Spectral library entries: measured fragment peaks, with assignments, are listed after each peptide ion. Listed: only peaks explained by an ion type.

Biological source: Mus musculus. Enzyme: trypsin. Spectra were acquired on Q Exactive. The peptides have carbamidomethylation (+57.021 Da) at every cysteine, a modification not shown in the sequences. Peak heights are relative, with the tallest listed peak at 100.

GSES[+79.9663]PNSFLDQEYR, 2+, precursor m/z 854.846
120.081 20 imm(F)
136.076 25 imm(Y)
145.061 15 b2
175.119 47 y1
212.103 21 int. PN
256.092 10 b3-H2O
281.124 36 int. PNS-H2O
299.134 10 int. PNS
338.181 75 y2
343.126 13 b4-H3PO4
450.198 31 y3-NH3
467.225 26 y3
554.223 10 b6-H3PO4
577.270 10 y4-H2O
578.256 19 y4-NH3
595.283 97 y4
669.307 13 y11-H3PO4++
674.318 10 int. PNSFLD
710.308 100 y5
823.394 100 y6
970.461 71 y7
1039.474 11 y8-H2O
1057.493 86 y8
1154.507 13 y9-NH3
1171.539 35 y9
1268.589 46 y10
Certainty: confident, 99%